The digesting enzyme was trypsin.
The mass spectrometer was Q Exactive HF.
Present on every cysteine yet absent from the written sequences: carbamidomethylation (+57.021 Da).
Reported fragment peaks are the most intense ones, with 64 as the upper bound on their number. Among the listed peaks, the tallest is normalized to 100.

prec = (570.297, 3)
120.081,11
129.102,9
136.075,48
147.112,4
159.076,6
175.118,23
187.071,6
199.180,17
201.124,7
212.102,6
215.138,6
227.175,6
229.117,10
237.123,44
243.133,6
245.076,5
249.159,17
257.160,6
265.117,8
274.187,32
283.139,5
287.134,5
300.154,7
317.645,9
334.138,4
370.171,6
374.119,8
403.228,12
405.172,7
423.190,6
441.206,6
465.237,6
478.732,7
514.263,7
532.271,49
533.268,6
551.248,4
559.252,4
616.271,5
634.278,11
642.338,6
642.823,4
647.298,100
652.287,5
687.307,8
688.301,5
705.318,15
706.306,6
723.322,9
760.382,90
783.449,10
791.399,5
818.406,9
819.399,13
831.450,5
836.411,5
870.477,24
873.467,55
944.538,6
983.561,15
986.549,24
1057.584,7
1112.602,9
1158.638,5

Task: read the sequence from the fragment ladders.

Neutral mass 1707.869 Da (precursor m/z 570.297, 3+).

y series | from C-terminus | start H2O + H+ (19.018):
y1 175.118: +156.100 = R
y2 274.187: +99.069 = V
y3 403.228: +129.041 = E
y4 532.271: +129.043 = E
y5 647.298: +115.027 = D
y6 760.382: +113.084 = L/I
y7 873.467: +113.085 = L/I
y8 986.549: +113.082 = L/I
y9 1057.584: +71.035 = A
y10 1158.638: +101.054 = T
MH+ - last y ion: 550.24 = an unread stretch

b series from the N-terminal end, starting value H+ (1.007):
b2 265.117: +264.110 = possibly T + Y
b4 423.190: +158.073 = possibly A + S, or G + T
b5 551.248: +128.058 = Q
b6 652.287: +101.039 = T
b7 723.322: +71.035 = A
b8 836.411: +113.089 = L/I

So far the sequence reads [264.110 Da][158.073 Da]QTALLLDEEVR, with masses in place of the unread parts. L = Leu or Ile.

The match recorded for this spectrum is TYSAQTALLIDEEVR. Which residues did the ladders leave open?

The gap of 264.110 is TY, calculated 264.111.
The gap of 158.073 is SA, calculated 158.069.
The whole peptide comes to 1707.868 Da, against 1707.869 measured.

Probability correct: 0.99
Peak labels: 136.075 Imm-Y | 159.076 int. SA | 175.118 y1 | 199.180 int. LL-CO | 201.124 int. ID-CO | 227.175 int. LL | 229.117 int. ID | 237.123 a2 | 245.076 int. DE | 257.160 y2-NH3 | 265.117 b2 | 274.187 y2 | 287.134 int. SAQ | 334.138 b3-H2O | 374.119 int. DEE | 403.228 y3 | 405.172 b4-H2O | 423.190 b4 | 514.263 y4-H2O | 532.271 y4 | 551.248 b5 | 634.278 b6-H2O | 647.298 y5 | 652.287 b6 | 705.318 b7-H2O | 706.306 b7-NH3 | 723.322 b7 | 760.382 y6 | 818.406 b8-H2O | 836.411 b8 | 873.467 y7 | 986.549 y8 | 1057.584 y9 | 1158.638 y10
Further peaks fit a co-eluting peptide: ADIDALELSGSTHLLR (3+, m/z 570.97): 187.071 b2 | 300.154 b3 | 783.449 y7 | 870.477 y8 | 983.561 y9 | 1112.602 y10